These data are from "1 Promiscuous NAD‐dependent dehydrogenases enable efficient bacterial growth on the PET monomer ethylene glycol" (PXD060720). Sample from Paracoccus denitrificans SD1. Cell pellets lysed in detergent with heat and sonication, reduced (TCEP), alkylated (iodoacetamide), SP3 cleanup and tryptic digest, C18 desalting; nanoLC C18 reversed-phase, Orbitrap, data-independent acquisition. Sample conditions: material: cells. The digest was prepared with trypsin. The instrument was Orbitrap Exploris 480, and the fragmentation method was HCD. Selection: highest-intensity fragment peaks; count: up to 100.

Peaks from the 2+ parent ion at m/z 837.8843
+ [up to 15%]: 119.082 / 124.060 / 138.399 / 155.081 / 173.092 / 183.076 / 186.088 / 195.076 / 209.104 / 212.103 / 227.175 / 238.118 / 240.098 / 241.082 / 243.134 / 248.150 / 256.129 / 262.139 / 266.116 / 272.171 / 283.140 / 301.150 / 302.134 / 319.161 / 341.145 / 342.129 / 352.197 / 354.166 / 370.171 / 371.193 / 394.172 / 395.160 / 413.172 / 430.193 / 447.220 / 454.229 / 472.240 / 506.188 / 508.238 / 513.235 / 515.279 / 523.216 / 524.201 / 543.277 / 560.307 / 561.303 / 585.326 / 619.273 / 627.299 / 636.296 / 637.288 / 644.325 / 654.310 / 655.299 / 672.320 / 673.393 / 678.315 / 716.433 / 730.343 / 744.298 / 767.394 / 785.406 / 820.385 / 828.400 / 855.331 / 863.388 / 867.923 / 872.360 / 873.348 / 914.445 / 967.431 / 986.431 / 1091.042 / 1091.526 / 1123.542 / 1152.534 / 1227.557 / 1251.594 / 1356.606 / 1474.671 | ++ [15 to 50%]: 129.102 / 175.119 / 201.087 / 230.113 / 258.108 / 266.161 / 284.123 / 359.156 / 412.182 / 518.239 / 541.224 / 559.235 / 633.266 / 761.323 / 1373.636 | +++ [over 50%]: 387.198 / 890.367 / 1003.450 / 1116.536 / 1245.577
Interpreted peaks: 175.119 y1 +R; 387.198 y3 +PD; 518.239 y4 +M; 633.266 y5 +D; 761.323 y6 +Q; 890.367 y7 +E; 1003.450 y8 +L; 1116.536 y9 +L; 1245.577 y10 +E; 1373.636 y11 +Q; 1474.671 y12 +T; 201.087 b2 +EA; 302.134 b3 +T; 430.193 b4 +Q; 559.235 b5 +E; 672.320 b6 +L; 785.406 b7 +L; 914.445 b8 +E; 370.171 y3-NH3; 744.298 y6-NH3; 872.360 y7-H2O; 873.348 y7-NH3; 986.431 y8-NH3; 1227.557 y10-H2O; 1356.606 y11-NH3; 678.315 y11-H2O(2+); 183.076 b2-H2O; 284.123 b3-H2O; 412.182 b4-H2O; 541.224 b5-H2O; 654.310 b6-H2O; 655.299 b6-NH3; 767.394 b7-H2O; 173.092 a2; 644.325 a6; 212.103 int(TQ-H2O); 227.175 int(LL); 230.113 int(TQ); 240.098 int(QE-H2O); 243.134 int(EL); 258.108 int(QE); 283.140 int(ATQ-H2O); 301.150 int(ATQ); 341.145 int(TQE-H2O); 359.156 int(TQE); 371.193 int(QEL); 472.240 int(TQEL)
Leading candidate: EATQELLEQDMPDR
Confidence: 99%
Other possibilities: none
Precursor mass error: -1.6 ppm
Matched intensity: 80%
Bonds covered: 11 of 13
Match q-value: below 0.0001
Protein: 3-methylmercaptopropionyl-CoA dehydrogenase (Pden_0434, A1AZ54)
Location: 478-491
Taxon: Paracoccus denitrificans
Order taken from the database: E1-A2, P12-D13